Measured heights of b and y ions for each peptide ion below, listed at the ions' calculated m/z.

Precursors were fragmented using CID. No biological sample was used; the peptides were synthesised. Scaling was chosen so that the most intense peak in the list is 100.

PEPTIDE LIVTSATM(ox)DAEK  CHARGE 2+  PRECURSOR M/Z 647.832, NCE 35
227.1754: 31 <b2>,
276.1554: 4 <y2>,
326.2438: 18 <b3>,
347.1925: 3 <y3>,
391.1735: 1 <y7^2+>,
427.2915: 22 <b4>,
462.2195: 13 <y4>,
485.2133: 3 <y9^2+>,
514.3235: 9 <b5>,
534.7475: 79 <y10^2+>,
585.3607: 20 <b6>,
591.2896: 3 <y11^2+>,
609.2549: 17 <y5>,
686.4083: 7 <b7>,
710.3026: 53 <y6>,
781.3397: 44 <y7>,
833.4437: 7 <b8>,
868.3717: 66 <y8>,
948.4706: 8 <b9>,
969.4194: 98 <y9>,
1019.5078: 5 <b10>,
1068.4878: 100 <y10>,
1148.5504: 14 <b11>,
1181.5718: 1 <y11>

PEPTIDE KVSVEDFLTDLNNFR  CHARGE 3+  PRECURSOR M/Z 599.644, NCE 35
175.1190: 6 <y1>,
207.6392: 1 <b4^2+>,
218.6188: 1 <y3^2+>,
228.1707: 5 <b2>,
272.1605: 2 <b5^2+>,
275.6403: 1 <y4^2+>,
315.2027: 3 <b3>,
322.1874: 12 <y2>,
332.1823: 8 <y5^2+>,
389.6957: 11 <y6^2+>,
403.2082: 5 <b7^2+>,
414.2711: 7 <b4>,
436.2303: 29 <y3>,
440.2196: 46 <y7^2+>,
459.7502: 16 <b8^2+>,
496.7616: 10 <y8^2+>,
510.2740: 26 <b9^2+>,
543.3137: 18 <b5>,
550.2732: 100 <y4>,
567.7875: 58 <b10^2+>,
570.2958: 39 <y9^2+>,
624.3295: 40 <b11^2+>,
627.8093: 6 <y10^2+>,
658.3406: 15 <b6>,
663.3573: 39 <y5>,
681.3510: 20 <b12^2+>,
692.3306: 6 <y11^2+>,
738.3724: 13 <b13^2+>,
741.8648: 5 <y12^2+>,
778.3842: 41 <y6>,
805.4091: 29 <b7>,
811.9067: 13 <b14^2+>,
834.9150: 4 <y14^2+>,
879.4319: 31 <y7>,
918.4931: 37 <b8>,
992.5160: 3 <y8>,
1019.5408: 9 <b9>,
1134.5677: 15 <b10>,
1247.6519: 1 <b11>

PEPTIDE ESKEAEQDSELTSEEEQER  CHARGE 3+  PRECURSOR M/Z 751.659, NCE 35
217.0819: 2 <b2>,
273.1319: 1 <b5^2+>,
281.1350: 2 <y4^2+>,
304.1616: 22 <y2>,
345.1768: 8 <b3>,
410.1776: 3 <y6^2+>,
432.2201: 26 <y3>,
453.6936: 5 <y7^2+>,
459.1960: 6 <b8^2+>,
474.2195: 4 <b4>,
502.7120: 14 <b9^2+>,
504.2174: 24 <y8^2+>,
545.2566: 11 <b5>,
561.2627: 66 <y4>,
567.2333: 26 <b10^2+>,
623.7753: 46 <b11^2+>,
668.7968: 19 <y11^2+>,
674.2991: 83 <b6>,
690.3053: 84 <y5>,
717.8152: 21 <b13^2+>,
726.3102: 8 <y12^2+>,
782.3365: 17 <b14^2+>,
790.3395: 7 <y13^2+>,
802.3577: 14 <b7>,
819.3479: 74 <y6>,
846.8578: 67 <b15^2+>,
854.8608: 3 <y14^2+>,
890.3794: 9 <y15^2+>,
906.3799: 100 <y7>,
917.3847: 15 <b8>,
954.9007: 5 <y16^2+>,
975.4083: 15 <b17^2+>,
1004.4167: 3 <b9>,
1007.4276: 75 <y8>,
1018.9482: 4 <y17^2+>,
1039.9297: 56 <b18^2+>,
1062.4642: 10 <y18^2+>,
1120.5117: 16 <y9>,
1133.4594: 22 <b10>,
1246.5433: 21 <b11>,
1249.5543: 2 <y10>,
1336.5863: 3 <y11>,
1347.5911: 3 <b12>,
1434.6230: 1 <b13>

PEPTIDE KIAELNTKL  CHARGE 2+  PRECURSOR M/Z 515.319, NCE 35
242.1863: 9 <b2>,
260.1969: 9 <y2>,
278.1787: 1 <b5^2+>,
313.2234: 8 <b3>,
335.2001: 1 <b6^2+>,
361.2445: 8 <y3>,
385.7240: 2 <b7^2+>,
394.7292: 1 <y7^2+>,
442.2660: 26 <b4>,
449.7715: 23 <b8^2+>,
451.2713: 5 <y8^2+>,
475.2875: 15 <y4>,
555.3501: 21 <b5>,
588.3715: 23 <y5>,
669.3930: 15 <b6>,
717.4141: 16 <y6>,
770.4407: 61 <b7>,
788.4512: 100 <y7>,
898.5356: 18 <b8>,
901.5353: 69 <y8>

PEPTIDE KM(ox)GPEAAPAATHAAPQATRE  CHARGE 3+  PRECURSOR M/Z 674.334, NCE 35
203.1082: 1 <y3^2+>,
276.1376: 4 <b2>,
280.1309: 1 <b5^2+>,
304.1616: 2 <y2>,
333.1591: 1 <b3>,
351.1680: 3 <b7^2+>,
351.1825: 3 <y6^2+>,
399.6944: 1 <b8^2+>,
405.2092: 2 <y3>,
422.2196: 1 <y8^2+>,
430.2119: 1 <b4>,
435.2129: 2 <b9^2+>,
470.7315: 2 <b10^2+>,
476.2463: 4 <y4>,
490.7491: 24 <y9^2+>,
521.2553: 2 <b11^2+>,
541.2729: 9 <y10^2+>,
559.2545: 4 <b5>,
576.7914: 6 <y11^2+>,
589.7848: 27 <b12^2+>,
604.3049: 7 <y5>,
612.3100: 5 <y12^2+>,
625.3033: 50 <b13^2+>,
630.2916: 10 <b6>,
660.8219: 78 <b14^2+>,
660.8364: 78 <y13^2+>,
696.3549: 12 <y14^2+>,
701.3287: 100 <b7>,
701.3577: 100 <y6>,
709.3483: 1 <b15^2+>,
731.8735: 15 <y15^2+>,
772.3948: 59 <y7>,
773.3776: 27 <b16^2+>,
796.3948: 3 <y16^2+>,
798.3815: 1 <b8>,
808.8961: 4 <b17^2+>,
843.4319: 49 <y8>,
859.4200: 2 <b18^2+>,
869.4186: 2 <b9>,
873.4319: 52 <y18^2+>,
937.4705: 12 <b19^2+>,
940.4557: 7 <b10>,
946.9496: 50 <y19^2+>,
980.4908: 11 <y9>,
1041.5034: 12 <b11>,
1081.5385: 4 <y10>,
1152.5756: 2 <y11>,
1178.5623: 1 <b12>,
1223.6127: 1 <y12>,
1249.5994: 1 <b13>,
1320.6365: 7 <b14>,
1320.6655: 7 <y13>,
1391.7026: 1 <y14>,
1417.6892: 1 <b15>,
1462.7397: 1 <y15>,
1591.7823: 1 <y16>

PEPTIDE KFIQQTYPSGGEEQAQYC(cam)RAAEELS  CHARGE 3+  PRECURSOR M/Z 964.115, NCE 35
323.1896: 1 <b5^2+>,
348.1765: 1 <y3>,
388.2009: 2 <y7^2+>,
389.2547: 2 <b3>,
455.2451: 2 <b7^2+>,
468.2162: 3 <y8^2+>,
477.2191: 5 <y4>,
503.7715: 2 <b8^2+>,
517.3133: 5 <b4>,
547.2875: 2 <b9^2+>,
548.2562: 2 <y5>,
604.3090: 6 <b11^2+>,
619.2933: 6 <y6>,
645.3719: 7 <b5>,
649.2957: 2 <y11^2+>,
668.8303: 3 <b12^2+>,
713.3250: 6 <y12^2+>,
733.3515: 6 <b13^2+>,
746.4196: 17 <b6>,
775.3945: 6 <y7>,
797.3808: 10 <b14^2+>,
832.8994: 13 <b15^2+>,
842.3676: 19 <y14^2+>,
870.8783: 11 <y15^2+>,
896.9286: 36 <b16^2+>,
899.3890: 37 <y16^2+>,
909.4828: 51 <b7>,
935.4251: 97 <y8>,
978.4603: 13 <b17^2+>,
991.4315: 45 <y18^2+>,
1006.5356: 3 <b8>,
1058.4757: 12 <b18^2+>,
1072.9631: 15 <y19^2+>,
1093.5676: 6 <b9>,
1098.4884: 13 <y9>,
1123.4869: 6 <y20^2+>,
1136.5262: 28 <b19^2+>,
1150.5891: 7 <b10>,
1172.0448: 41 <b20^2+>,
1187.5162: 7 <y21^2+>,
1207.5634: 71 <b21^2+>,
1207.6106: 71 <b11>,
1226.5470: 6 <y10>,
1251.5455: 4 <y22^2+>,
1272.0846: 67 <b22^2+>,
1297.5841: 6 <y11>,
1308.0875: 7 <y23^2+>,
1336.6060: 100 <b23^2+>,
1336.6532: 100 <b12>,
1381.6217: 6 <y24^2+>,
1393.1479: 3 <b24^2+>,
1425.6427: 2 <y12>,
1465.6958: 2 <b13>,
1554.6853: 1 <y13>,
1593.7544: 1 <b14>,
1664.7915: 1 <b15>,
1683.7279: 1 <y14>,
1740.7494: 1 <y15>,
1792.8501: 1 <b16>,
1797.7709: 1 <y16>